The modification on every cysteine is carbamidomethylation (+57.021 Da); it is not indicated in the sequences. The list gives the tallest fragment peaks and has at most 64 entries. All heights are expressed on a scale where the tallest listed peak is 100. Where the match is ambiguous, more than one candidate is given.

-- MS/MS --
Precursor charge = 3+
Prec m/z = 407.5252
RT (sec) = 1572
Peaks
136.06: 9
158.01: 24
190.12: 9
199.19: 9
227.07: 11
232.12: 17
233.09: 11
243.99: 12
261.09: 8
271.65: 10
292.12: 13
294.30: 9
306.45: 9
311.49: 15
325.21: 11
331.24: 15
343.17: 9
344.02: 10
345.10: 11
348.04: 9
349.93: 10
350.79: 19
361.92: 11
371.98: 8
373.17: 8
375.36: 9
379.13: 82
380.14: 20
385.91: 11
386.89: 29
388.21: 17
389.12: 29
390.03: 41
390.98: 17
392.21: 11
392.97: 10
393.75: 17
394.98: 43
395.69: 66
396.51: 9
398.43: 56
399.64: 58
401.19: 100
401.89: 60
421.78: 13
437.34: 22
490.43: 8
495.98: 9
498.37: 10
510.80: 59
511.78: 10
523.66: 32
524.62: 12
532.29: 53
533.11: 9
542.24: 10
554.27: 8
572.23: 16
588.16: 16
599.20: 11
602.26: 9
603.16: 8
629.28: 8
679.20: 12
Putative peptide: (+26.02)-WHQGSGYFGR
Confidence: 85%
Alternatives: none of these (15%)
Monoisotopic mass: 1219.5523 Da; Matched intensity: 20%; Bonds covered: 5 of 9; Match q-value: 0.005; Neutral mass: 1219.554 Da
Peak annotations: 232.12 (y2) | 379.13 (y3) | 542.24 (y4) | 599.20 (y5) | 679.20 (b6) | 421.78 (b7++) | 523.66 (b9++) | 401.89 (prec-H2O+++) | 136.06 (immonium Y) | 380.14 (y3 13C)

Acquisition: Experimental condition: run type: standard; material: synthetic tryptic peptide pool. The spectra come from Orbitrap Fusion ETD, and fragmentation was by CID. Fragment tolerance: 0.5 m/z. The sample consists of synthetic peptides.